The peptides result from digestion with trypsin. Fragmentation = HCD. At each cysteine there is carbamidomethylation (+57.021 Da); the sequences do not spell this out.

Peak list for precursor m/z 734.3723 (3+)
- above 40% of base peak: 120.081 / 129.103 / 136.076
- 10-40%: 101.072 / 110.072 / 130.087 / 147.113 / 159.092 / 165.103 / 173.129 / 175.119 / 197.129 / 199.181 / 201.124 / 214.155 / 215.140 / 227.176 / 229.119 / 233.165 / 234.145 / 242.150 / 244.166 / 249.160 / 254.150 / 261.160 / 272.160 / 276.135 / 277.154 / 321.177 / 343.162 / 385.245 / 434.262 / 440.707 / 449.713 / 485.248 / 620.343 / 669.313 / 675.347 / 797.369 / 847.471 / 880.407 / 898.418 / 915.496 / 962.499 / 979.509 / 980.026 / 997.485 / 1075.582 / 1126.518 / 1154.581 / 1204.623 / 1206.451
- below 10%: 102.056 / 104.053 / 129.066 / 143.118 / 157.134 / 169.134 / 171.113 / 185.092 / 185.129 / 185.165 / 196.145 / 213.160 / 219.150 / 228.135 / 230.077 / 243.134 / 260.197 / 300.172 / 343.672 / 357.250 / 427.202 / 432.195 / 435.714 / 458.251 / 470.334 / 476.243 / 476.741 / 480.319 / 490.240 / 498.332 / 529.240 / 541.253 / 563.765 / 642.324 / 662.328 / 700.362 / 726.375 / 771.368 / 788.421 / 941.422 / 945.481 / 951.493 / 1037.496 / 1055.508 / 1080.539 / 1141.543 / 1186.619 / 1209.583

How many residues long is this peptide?
Residue count: 18.

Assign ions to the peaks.
120.081,F immonium
129.103,y1-18
321.177,y3
620.343,y5
962.499,y8
147.113,y1
1204.623,y10
440.707,b7-18(2+)
201.124,internal TV
159.092,W immonium
434.262,y4
110.072,H immonium
1075.582,y9
229.119,internal VE
898.418,b7
880.407,b7-18
276.135,b2
130.087,y1-17
101.072,Q immonium
847.471,y7
173.129,internal TV-28
797.369,b6
234.145,y2
449.713,b7(2+)
669.313,b5
215.140,internal EI-28
343.162,internal IDN
997.485,b8
102.056,E immonium
541.253,b4
490.240,b8-18(2+)
529.240,internal DNLW
230.077,internal DN
1186.619,y10-18
228.135,internal NL
563.765,b9(2+)
300.172,internal LW
243.134,internal EI

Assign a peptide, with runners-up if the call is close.
FQQHQQTVEIDNLWISSK, 99%